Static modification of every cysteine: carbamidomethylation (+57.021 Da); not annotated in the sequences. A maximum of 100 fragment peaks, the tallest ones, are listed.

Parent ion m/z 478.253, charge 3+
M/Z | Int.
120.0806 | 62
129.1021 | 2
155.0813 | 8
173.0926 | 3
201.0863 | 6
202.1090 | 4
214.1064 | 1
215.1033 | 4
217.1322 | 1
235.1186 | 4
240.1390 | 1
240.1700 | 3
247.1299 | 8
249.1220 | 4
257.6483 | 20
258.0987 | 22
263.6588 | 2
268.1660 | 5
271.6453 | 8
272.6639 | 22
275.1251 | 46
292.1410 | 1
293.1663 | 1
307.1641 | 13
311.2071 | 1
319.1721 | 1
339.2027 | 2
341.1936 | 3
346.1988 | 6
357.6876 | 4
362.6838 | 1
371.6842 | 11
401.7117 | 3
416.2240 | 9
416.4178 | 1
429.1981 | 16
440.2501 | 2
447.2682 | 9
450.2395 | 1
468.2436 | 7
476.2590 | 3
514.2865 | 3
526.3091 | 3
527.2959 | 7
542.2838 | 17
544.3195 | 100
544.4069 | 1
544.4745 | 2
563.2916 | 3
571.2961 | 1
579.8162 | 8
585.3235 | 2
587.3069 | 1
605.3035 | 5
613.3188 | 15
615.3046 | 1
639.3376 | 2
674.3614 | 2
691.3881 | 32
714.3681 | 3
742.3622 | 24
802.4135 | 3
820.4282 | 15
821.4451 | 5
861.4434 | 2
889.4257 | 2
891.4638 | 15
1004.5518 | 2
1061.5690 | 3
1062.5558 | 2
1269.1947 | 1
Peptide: HHPGIAEFPSRGK
Posterior probability: 99%
Theoretical neutral mass: 1431.7371 Da
Explained intensity: 83%
Bonds covered: 9 of 12
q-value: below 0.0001
Protein's organism: Homo sapiens
Neutral mass: 1431.737 Da
Cleavage: one end was not made by the enzyme
Marked peaks: imm. F at 120.0806; y1-H2O at 129.1021; internal PG at 155.0813; internal AE-CO at 173.0926; internal AE at 201.0863; b4(2+) at 215.1033; internal HP at 235.1186; a2 at 247.1299; y5-H2O(2+) at 263.6588; internal PGI at 268.1660; b5(2+) at 271.6453; y5(2+) at 272.6639; b2 at 275.1251; internal HPG at 292.1410; b6(2+) at 307.1641; internal PGIA at 339.2027; internal PSR at 341.1936; y6(2+) at 346.1988; b7-H2O(2+) at 362.6838; b7(2+) at 371.6842; y7-H2O(2+) at 401.7117; b4 at 429.1981; y4 at 447.2682; internal PGIAE at 468.2436; a5 at 514.2865; y5-H2O at 526.3091; y5-NH3 at 527.2959; b5 at 542.2838; y5 at 544.3195; y11-NH3(2+) at 571.2961; y11(2+) at 579.8162; a6 at 585.3235; b6 at 613.3188; b11(2+) at 615.3046; y12-H2O(2+) at 639.3376; y6-NH3 at 674.3614; y6 at 691.3881; a7 at 714.3681; b7 at 742.3622; y7-H2O at 802.4135; y7 at 820.4282; b8 at 889.4257; y8 at 891.4638; y9 at 1004.5518; y10 at 1061.5690

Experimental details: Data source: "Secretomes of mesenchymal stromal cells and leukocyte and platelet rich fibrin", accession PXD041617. The origin of the sample is Homo sapiens. Experimental condition: material: L-PRF conditioned medium; extract: conditioned medium, 3 kDa ultrafiltration. The digesting enzyme was trypsin. Instrument = LTQ Orbitrap Elite; fragmentation = HCD.